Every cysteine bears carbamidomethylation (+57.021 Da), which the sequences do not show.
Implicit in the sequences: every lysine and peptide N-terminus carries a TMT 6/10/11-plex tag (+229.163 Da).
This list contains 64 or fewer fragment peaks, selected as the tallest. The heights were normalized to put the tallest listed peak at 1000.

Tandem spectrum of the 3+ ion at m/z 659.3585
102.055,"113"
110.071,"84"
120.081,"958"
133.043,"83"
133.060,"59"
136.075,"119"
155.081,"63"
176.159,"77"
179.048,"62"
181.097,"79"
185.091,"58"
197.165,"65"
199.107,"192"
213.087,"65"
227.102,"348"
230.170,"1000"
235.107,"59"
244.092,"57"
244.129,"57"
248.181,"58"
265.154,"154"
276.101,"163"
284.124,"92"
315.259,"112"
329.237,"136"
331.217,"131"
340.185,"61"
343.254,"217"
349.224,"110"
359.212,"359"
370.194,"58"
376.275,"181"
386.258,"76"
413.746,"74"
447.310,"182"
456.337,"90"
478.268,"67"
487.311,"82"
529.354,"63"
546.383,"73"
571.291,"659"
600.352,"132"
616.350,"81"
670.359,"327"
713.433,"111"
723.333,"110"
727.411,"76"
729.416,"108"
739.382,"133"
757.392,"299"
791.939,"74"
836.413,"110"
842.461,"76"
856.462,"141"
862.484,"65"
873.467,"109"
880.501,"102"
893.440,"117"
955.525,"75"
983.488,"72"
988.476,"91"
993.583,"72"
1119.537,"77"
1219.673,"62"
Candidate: EPDVSPEIKEEFV
Chance of being right: 50%
Alternative assignments: EPDVSPELKEEFV - 50%
Leucine and isoleucine cannot be told apart here.
Assignments for the leading candidate:
102.06  immonium E
120.08  immonium F
230.17  cleaved tag
265.15  y(2)
331.22  a(1)
340.19  internal PEI
359.21  b(1)
571.29  b(3)
616.35  internal KEE
670.36  b(4)
727.41  b(9)^2
739.38  b(5)-H2O
757.39  b(5)
791.94  b(10)^2
856.46  b(11)^2
862.48  y(5)-H2O
880.50  y(5)
955.53  internal PEIKEE
983.49  b(7)
993.58  y(6)
1219.67  y(8)

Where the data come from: The sample comes from Equus caballus. Recorded for this sample: material: saliva; mixed conditions: acute abdominal disease and healthy horses with pooled internal standard. Enzyme used for proteolysis: trypsin. The instrument used was Q Exactive Plus.